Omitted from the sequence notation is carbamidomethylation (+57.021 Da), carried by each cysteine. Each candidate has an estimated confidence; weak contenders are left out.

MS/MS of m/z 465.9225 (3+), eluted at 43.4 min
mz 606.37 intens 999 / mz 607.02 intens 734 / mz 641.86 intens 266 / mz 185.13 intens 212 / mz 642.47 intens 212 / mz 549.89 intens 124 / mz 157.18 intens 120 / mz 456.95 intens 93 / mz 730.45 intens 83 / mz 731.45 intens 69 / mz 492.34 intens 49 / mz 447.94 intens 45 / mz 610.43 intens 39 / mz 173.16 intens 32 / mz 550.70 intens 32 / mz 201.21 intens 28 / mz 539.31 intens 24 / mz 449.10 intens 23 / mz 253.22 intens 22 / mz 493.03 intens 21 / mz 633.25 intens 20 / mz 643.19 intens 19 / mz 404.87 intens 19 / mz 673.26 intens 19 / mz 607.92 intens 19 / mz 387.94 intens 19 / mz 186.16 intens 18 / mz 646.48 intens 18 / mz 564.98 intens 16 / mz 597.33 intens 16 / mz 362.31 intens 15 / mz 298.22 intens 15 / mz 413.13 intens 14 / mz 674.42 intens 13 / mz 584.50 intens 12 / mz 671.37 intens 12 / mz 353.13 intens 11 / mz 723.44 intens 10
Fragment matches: {"539.31": "y4", "610.43": "y5 +A", "492.34": "y8^2+ +MEI", "549.89": "y9^2+ +D", "606.37": "y10^2+ +L", "641.86": "y11^2+ +A", "185.13": "b2 +LA", "157.18": "a2"}
Proposed sequence: LALDMEIATYKK
Estimated probability: 99%
PTMs: none
Calculated mass: 1394.7479 Da
Explained intensity: 52%
Protein match: Keratin, type II cytoskeletal 1 (Krt1, P04104)
Precursor neutral mass: 1394.746 Da
Residues the ladder does not order: M5-I7, T9-K12

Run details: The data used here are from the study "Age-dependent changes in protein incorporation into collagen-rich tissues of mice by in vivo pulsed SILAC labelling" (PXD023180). Taxonomy: Mus musculus. Conditions of this sample: treatment: pulsed SILAC heavy lysine diet. Digestion enzyme: trypsin. Method used for fragmentation: CID. MS2 resolution: low (0.5 m/z tolerance).